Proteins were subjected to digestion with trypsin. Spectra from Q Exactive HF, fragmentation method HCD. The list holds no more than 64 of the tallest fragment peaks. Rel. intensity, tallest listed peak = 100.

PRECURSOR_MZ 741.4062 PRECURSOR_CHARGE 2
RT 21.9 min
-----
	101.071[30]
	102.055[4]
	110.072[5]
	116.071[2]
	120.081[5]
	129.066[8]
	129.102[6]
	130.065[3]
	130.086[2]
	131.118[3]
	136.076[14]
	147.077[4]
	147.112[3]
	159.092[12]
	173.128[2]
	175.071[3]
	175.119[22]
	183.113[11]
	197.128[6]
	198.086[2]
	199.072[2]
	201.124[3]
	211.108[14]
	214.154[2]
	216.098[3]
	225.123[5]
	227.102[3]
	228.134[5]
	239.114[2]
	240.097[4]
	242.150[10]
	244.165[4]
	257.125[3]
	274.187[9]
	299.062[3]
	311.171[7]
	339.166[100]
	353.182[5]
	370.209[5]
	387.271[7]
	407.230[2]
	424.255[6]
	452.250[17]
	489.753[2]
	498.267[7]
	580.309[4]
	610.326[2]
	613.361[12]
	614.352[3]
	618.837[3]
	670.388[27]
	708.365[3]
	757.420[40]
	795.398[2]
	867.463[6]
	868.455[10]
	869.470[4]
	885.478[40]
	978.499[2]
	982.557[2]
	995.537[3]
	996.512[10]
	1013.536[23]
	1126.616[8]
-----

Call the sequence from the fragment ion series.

The precursor m/z of 741.4062 at charge 2+ translates to a neutral mass of 1480.798 Da.

y ions: C-terminus first, starting mass water plus a proton (19.018):
y1 175.119: +156.101 = R
y2 274.187: +99.068 = V
y3 387.271: +113.084 = L/I
y5 613.361: +226.090 = a mass that would fit E + P
y6 670.388: +57.027 = G
y7 757.420: +87.032 = S
y8 885.478: +128.058 = Q
y9 1013.536: +128.058 = Q
y10 1126.616: +113.080 = L/I
From the last y ion up to MH+: 355.19 = an unread stretch

That gives <355.19>LQQSG<226.090>LVR; these steps do not settle the rest. L stands for leucine or isoleucine, which have the same mass.

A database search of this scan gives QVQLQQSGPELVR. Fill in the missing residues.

- QVQ: calculated 355.186, observed 355.19
- PE: calculated 226.095, observed 226.090
Total: 1480.800 Da calculated, 1480.798 Da from the precursor.

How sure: very high, 99%
Labelled peaks: 339.166 is b3-NH3+ | 757.420 is y7+ | 885.478 is y8+ | 101.071 is a1+ | 670.388 is y6+ | 1013.536 is y9+ | 175.119 is y1+ | 452.250 is b4-NH3+ | 211.108 is b2-NH3+ | 613.361 is y5+ | 996.512 is y9-NH3+ | 242.150 is internal-QL | 868.455 is y8-NH3+ | 274.187 is y2+ | 1126.616 is y10+ | 387.271 is y3+ | 498.267 is y9-H2O++ | 867.463 is y8-H2O+ | 228.134 is b2+ | 370.209 is y7-H2O++ | 580.309 is b5-NH3+ | 102.055 is Imm-E | 216.098 is internal-QS | 257.125 is internal-QQ | 708.365 is b6-NH3+ | 618.837 is y11-H2O++ | 227.102 is internal-PE | 214.154 is internal-QL-CO | 198.086 is internal-QS-H2O | 795.398 is b7-NH3+